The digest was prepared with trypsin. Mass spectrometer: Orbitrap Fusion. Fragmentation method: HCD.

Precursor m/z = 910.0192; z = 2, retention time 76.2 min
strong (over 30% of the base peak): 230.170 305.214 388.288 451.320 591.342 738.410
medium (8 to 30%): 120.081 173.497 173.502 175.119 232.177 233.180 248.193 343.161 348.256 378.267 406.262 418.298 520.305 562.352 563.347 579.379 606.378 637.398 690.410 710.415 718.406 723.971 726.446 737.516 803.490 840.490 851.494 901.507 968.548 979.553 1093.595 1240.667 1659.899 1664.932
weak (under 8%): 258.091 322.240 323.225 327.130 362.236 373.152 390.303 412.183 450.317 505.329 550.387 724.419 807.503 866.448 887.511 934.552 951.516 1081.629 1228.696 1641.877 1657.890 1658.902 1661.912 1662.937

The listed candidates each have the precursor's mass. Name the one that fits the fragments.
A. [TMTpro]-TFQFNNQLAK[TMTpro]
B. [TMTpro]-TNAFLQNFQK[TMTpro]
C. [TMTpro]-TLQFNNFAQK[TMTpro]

Answer: B
Matched b and y ions: 2 for A, 15 for B and 4 for C.

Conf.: very high
Ion assignments:
120.081,immonium F
305.214,whole tag
378.267,a1
406.262,b1
451.320,y1
520.305,b2
562.352,y2-NH3
563.347,a3
579.379,y2
591.342,b3
710.415,a4
726.446,y3
738.410,b4
840.490,y4
851.494,b5
901.507,parent-NH3^2
951.516,y5-NH3
968.548,y5
979.553,b6
1081.629,y6
1093.595,b7
1228.696,y7
1240.667,b8